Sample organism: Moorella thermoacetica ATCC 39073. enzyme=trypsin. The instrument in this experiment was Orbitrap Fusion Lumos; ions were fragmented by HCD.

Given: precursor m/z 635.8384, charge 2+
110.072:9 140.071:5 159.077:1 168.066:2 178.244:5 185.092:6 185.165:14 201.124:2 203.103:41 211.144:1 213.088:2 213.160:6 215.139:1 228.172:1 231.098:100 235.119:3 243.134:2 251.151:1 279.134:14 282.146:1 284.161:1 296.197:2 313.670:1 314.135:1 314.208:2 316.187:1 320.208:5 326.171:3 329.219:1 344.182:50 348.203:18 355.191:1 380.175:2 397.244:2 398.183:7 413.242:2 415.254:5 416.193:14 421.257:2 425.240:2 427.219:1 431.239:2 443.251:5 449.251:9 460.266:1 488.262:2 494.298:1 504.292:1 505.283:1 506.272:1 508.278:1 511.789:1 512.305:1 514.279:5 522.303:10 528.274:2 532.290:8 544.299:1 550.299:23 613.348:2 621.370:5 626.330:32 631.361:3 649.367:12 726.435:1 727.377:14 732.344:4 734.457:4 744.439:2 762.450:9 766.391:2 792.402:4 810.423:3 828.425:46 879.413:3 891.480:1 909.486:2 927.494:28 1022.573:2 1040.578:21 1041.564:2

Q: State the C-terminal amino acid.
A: That is tyrosine (Y).

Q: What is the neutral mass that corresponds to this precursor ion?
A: Neutral mass: 1269.662 Da; formula: (m/z − 1.00728) × 2.

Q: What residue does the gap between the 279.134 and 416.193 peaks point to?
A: The match is histidine (H): gap 137.059, residue mass 137.059.

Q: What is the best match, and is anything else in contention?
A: TELVTTPLHPY, 99%

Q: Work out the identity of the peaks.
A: 231.10 [b2] | 344.18 [b3] | 828.43 [y7] | 203.10 [a2] | 626.33 [y5] | 927.49 [y8] | 1040.58 [y9] | 348.20 [int(PLH)] | 727.38 [y6] | 279.13 [y2] | 416.19 [y3] | 185.17 [int(LV-CO)] | 110.07 [immonium H] | 449.25 [int(TPLH)] | 398.18 [y3-H2O] | 213.16 [int(LV)] | 415.25 [a4] | 443.25 [b4] | 235.12 [int(HP)] | 326.17 [b3-H2O] | 413.24 [int(TTPL)] | 314.21 [int(LVT)] | 201.12 [int(VT)] | 243.13 [int(EL)] | 425.24 [b4-H2O] | 213.09 [b2-H2O] | 909.49 [y8-H2O] | 296.20 [int(LVT-H2O)] | 1022.57 [y9-H2O] | 544.30 [b5] | 511.79 [y9-H2O++] | 251.15 [int(LH)] | 215.14 [int(EL-CO)] | 355.19 [y6-H2O++] | 316.19 [a3] | 211.14 [int(PL)] | 313.67 [y5++]

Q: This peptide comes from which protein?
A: Respiratory nitrate reductase alpha subunit apoprotein (Moth_1908, Q2RH81), residues 578 to 588; number of other genes with the same peptide: 2.

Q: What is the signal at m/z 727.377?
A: You are looking at y6 at m/z 727.377, which corresponds to the last 6 residues (TPLHPY), charge 1+.

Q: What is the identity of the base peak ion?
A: Ion b2 is the peak at m/z 231.098: the first 2 residues (TE), charge 1+.

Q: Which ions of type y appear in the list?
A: y2, y3, y5, y6, y7, y8 and y9.